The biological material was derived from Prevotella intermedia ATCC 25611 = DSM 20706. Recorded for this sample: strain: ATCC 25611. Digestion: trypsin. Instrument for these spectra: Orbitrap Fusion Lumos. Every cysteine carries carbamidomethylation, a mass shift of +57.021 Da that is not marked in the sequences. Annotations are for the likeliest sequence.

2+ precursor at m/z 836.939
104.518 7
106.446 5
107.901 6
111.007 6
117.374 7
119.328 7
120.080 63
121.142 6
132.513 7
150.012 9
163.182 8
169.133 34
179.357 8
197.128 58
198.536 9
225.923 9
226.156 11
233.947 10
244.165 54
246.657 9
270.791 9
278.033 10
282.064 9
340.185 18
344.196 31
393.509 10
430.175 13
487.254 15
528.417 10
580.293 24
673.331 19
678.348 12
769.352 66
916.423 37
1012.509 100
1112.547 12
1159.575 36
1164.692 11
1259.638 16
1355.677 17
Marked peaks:
1012.51 → y8
769.35 → internal PLEWQD
120.08 → imm F
197.13 → internal PV
244.17 → y2
1159.58 → y9
169.13 → internal PV-CO
344.20 → internal FPV
580.29 → y9++
673.33 → y5
340.19 → internal PLE
487.25 → y4
430.18 → internal WQD
678.35 → y11++
226.16 → y2-H2O
Proposed sequence: LGFPVFPLEWQDPK
Match probability: 0.90
Modified residues: none
Formula: C83H117N17O20
Calculated monoisotopic mass: 1671.8661 Da
Source protein: Glutamate--tRNA ligase (gltX, A0A2A6EF76)
Position in protein: 269-282
Species: Prevotella intermedia
Precursor neutral mass: 1671.863 Da